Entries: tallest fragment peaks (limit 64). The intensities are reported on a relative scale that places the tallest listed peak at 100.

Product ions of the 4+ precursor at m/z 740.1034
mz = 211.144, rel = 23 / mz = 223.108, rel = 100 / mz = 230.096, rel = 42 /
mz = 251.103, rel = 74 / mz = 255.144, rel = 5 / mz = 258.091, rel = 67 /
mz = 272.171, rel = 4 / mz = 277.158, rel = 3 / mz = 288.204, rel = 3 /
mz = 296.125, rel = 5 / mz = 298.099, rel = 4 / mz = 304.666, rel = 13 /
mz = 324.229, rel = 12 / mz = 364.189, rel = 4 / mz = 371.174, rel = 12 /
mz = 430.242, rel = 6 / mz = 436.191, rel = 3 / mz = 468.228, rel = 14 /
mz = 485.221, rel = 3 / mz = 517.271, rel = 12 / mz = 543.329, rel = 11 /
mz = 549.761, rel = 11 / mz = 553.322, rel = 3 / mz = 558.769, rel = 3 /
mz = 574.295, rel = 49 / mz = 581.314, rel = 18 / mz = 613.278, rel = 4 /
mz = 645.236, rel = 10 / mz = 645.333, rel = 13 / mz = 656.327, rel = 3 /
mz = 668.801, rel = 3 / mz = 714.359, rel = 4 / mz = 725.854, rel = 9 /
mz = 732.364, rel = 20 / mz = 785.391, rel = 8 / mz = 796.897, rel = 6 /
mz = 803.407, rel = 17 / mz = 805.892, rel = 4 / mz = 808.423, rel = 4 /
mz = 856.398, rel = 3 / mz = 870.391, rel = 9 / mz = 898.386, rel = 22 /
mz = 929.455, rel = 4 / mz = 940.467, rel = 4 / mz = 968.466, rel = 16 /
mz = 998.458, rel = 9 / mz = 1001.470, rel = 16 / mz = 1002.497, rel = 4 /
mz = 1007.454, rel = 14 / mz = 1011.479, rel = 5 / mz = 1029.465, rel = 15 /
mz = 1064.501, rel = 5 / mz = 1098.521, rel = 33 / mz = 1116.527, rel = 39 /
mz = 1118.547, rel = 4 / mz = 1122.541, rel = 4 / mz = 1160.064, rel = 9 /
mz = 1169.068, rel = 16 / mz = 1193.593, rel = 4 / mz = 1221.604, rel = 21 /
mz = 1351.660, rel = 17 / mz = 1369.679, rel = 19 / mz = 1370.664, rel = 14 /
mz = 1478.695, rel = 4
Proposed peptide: SYLPC[Carbamidomethyl]PLLPSYHC[Carbamidomethyl]PGVPSEASAGSGTPR (prob. 0.90)
Mass error: -0.1 ppm; Explained intensity: 75%; From protein: Prolyl hydroxylase EGLN2 (EGLN2, Q96KS0); Location: 38-65; Organism: Homo sapiens; Measured neutral mass: 2956.384 Da
Peak labels: 211.144 int(LP), 223.108 a2, 230.096 int(PC[Carbamidomethyl]-CO), 251.103 b2, 255.144 y2-NH3, 258.091 int(PC[Carbamidomethyl]), 272.171 y2, 298.099 int(HC[Carbamidomethyl]), 324.229 int(PLL), 364.189 b3, 371.174 int(LPC[Carbamidomethyl]), 430.242 y4, 468.228 int(LPC[Carbamidomethyl]P), 517.271 y5, 549.761 y12-H2O(2+), 558.769 y12(2+), 574.295 y6, 581.314 int(PC[Carbamidomethyl]PLL), 645.333 y7, 714.359 y8-H2O, 732.364 y8, 785.391 y9-H2O, 803.407 y9, 998.458 y20-H2O(2+), 1001.470 y11-H2O, 1007.454 y20(2+), 1098.521 y12-H2O, 1116.527 y12, 1160.064 y23-H2O(2+), 1169.068 y23(2+), 1351.660 y15-H2O, 1369.679 y15

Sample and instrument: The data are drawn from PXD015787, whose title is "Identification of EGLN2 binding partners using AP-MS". Sample from Homo sapiens. The study seeks substrates of the prolyl hydroxylase EglN2 in triple negative breast cancer by trapping enzyme-substrate complexes with DMOG (plus hypoxia) treatment. GST-control or GST-EglN2 pull-downs from HIF-1α-depleted breast cancer cells, under normoxia or hypoxia + DMOG, were analysed by LC-MS/MS to find binding partners. Experimental condition: material: cell lysate GST pull-down; extract: GST affinity purification, tryptic peptides. Proteins were digested with trypsin. Acquisition details: instrument Q Exactive, fragmentation HCD.